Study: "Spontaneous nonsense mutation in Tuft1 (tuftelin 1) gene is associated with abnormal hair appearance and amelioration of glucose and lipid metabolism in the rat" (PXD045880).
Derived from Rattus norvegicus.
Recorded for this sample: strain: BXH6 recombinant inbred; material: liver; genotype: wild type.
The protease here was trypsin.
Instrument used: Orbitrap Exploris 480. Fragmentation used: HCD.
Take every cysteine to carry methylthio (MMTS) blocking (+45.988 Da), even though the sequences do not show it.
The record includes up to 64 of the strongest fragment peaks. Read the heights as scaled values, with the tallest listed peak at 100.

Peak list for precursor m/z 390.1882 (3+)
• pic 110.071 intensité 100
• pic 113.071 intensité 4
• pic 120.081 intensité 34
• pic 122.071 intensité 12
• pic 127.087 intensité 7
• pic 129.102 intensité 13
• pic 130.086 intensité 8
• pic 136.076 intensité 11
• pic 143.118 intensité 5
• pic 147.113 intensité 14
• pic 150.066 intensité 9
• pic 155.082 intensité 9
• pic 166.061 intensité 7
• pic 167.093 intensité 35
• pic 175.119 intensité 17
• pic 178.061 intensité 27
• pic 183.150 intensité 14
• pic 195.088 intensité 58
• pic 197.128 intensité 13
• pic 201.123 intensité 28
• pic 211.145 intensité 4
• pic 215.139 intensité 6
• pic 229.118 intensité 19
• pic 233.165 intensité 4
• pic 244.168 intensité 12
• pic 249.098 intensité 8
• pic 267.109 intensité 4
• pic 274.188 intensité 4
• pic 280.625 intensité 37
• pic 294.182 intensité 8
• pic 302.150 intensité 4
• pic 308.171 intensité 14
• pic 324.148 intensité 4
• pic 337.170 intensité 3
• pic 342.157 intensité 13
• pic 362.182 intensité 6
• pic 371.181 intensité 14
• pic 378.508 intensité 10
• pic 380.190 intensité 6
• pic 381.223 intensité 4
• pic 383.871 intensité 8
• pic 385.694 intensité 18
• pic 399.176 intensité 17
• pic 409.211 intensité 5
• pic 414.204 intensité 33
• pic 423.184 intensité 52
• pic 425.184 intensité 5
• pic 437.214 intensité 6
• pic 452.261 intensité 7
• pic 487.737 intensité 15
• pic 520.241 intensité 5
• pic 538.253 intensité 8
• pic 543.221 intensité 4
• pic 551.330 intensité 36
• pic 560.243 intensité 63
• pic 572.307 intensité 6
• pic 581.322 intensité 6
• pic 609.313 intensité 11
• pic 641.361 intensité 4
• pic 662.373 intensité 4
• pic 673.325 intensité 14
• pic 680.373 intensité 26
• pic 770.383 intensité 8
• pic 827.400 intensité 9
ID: GHFGPIHCVR (99%)
Molecular formula: C51H77N17O11S2
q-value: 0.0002
Source protein: Serine-threonine kinase receptor-associated protein (Strap, Q5XIG8)
Precursor neutral mass: 1167.543 Da
Order not fixed by the main ion series: G1-H2
Marked peaks: 110.071 = H immonium | 120.081 = F immonium | 127.087 = internal-GP-CO | 155.082 = internal-GP | 167.093 = a2+ | 175.119 = y1+ | 183.150 = internal-PI-CO | 195.088 = b2+ | 211.145 = internal-PI | 274.188 = y2+ | 280.625 = y4++ | 302.150 = internal-FGP | 324.148 = b3-H2O+ | 337.170 = y5++ | 342.157 = b3+ | 371.181 = a4+ | 385.694 = y6++ | 399.176 = b4+ | 414.204 = y7++ | 423.184 = y3+ | 487.737 = y8++ | 543.221 = y4-NH3+ | 560.243 = y4+ | 581.322 = a6+ | 609.313 = b6+ | 673.325 = y5+ | 770.383 = y6+ | 827.400 = y7+